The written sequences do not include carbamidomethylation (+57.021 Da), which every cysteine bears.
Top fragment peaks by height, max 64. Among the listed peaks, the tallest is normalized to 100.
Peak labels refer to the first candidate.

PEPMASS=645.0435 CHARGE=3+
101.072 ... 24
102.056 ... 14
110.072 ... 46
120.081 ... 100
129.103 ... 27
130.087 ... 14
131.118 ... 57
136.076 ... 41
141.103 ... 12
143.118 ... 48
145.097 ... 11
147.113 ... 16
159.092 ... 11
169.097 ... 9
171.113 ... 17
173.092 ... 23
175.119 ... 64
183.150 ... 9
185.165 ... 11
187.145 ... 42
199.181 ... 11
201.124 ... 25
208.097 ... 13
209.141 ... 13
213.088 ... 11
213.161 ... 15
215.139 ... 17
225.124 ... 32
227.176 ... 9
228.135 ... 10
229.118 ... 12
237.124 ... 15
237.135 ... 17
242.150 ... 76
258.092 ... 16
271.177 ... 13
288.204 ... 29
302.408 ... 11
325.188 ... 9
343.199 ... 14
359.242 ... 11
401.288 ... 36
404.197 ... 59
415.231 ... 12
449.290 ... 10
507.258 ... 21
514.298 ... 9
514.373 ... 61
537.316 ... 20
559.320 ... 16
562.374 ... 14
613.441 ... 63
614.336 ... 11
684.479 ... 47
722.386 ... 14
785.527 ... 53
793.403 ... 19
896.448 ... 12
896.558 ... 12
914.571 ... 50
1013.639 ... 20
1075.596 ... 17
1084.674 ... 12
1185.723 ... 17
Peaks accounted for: 101.072 imm(Q) | 102.056 imm(E) | 136.076 imm(Y) | 143.118 internal-AV-CO | 145.097 internal-TA-CO | 171.113 internal-AV | 173.092 internal-TA | 175.119 y1 | 185.165 internal-VL-CO | 199.181 internal-LL-CO | 201.124 internal-VE-CO | 213.161 internal-VL | 225.124 b2-NH3 | 227.176 internal-LL | 229.118 internal-VE | 242.150 b2 | 271.177 y2-NH3 | 288.204 y2 | 325.188 b3-H2O | 343.199 b3 | 401.288 y3 | 415.231 internal-K[+114.0429]TA | 507.258 internal-TYK[+114.0429] | 514.298 internal-K[+114.0429]TAV | 514.373 y4 | 613.441 y5 | 684.479 y6 | 785.527 y7 | 896.558 y8-H2O | 914.571 y8 | 1013.639 y9 | 1084.674 y10 | 1185.723 y11
Top hit: LQTYK[+114.0429]TAVETAVLLLR - 99%
Modified residues: a diglycine remnant of ubiquitin on K5
Chemical formula: C87H149N23O26
Error: +2.2 ppm
Share of listed intensity explained: 58%
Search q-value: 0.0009
Source protein: T-complex protein 1 subunit gamma (CCT3, P49368)
Organism: Homo sapiens
Measured neutral mass: 1932.109 Da
Order not shown by the fragments: L1-Q2, Y4-K5

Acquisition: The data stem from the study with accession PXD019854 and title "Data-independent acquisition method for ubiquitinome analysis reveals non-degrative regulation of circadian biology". Sample organism: Homo sapiens. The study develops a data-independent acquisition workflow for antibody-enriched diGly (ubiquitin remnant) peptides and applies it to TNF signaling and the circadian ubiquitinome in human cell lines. The sample: strain: U2OS; material: cells; treatment: MG132 (proteasome inhibitor); dose: 10 µM; time: 4 h; medium: DMEM with 10% fetal bovine serum; extract: diGly (K-ε-GG) antibody enrichment; fraction: pool P1. Proteolysis: trypsin. Fragmentation was carried out by HCD, with Q Exactive as the instrument.